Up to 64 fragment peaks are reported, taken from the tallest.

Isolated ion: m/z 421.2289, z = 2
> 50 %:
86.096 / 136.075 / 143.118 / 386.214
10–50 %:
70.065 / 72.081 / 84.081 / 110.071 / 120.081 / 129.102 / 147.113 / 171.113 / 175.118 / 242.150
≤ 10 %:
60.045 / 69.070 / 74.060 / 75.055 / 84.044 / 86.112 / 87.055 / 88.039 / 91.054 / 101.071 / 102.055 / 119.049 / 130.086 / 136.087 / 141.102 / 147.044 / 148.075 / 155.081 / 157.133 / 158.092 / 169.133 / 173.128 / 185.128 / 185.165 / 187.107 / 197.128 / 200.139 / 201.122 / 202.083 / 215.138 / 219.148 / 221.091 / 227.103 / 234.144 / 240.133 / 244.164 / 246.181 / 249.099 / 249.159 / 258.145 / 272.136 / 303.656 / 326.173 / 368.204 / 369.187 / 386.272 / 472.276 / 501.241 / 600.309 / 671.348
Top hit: GLAVDPNR
Probability correct: 98%
Chemical formula: C35H60N12O12 | Explained intensity: 60% | Precursor neutral mass: 840.443 Da | Order not shown by the fragments: G1-L2, P6-N7
Explained peaks:
70.065: Imm-P
72.081: Imm-V
86.096: Imm-L/I
87.055: Imm-N
88.039: Imm-D
143.118: a2
157.133: int(LA-CO)
158.092: y1-NH3
171.113: b2
175.118: y1
185.128: int(LA)
242.150: b3
272.136: y2-NH3
368.204: y3-H2O
369.187: y3-NH3
386.214: y3
501.241: y4
600.309: y5
671.348: y6

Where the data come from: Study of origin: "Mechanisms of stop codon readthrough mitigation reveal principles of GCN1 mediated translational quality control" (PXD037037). Organisms in this study: Caenorhabditis elegans and Homo sapiens. Cleavage enzyme: trypsin. The fragmentation method was HCD, and the measurements were made on Q Exactive HF.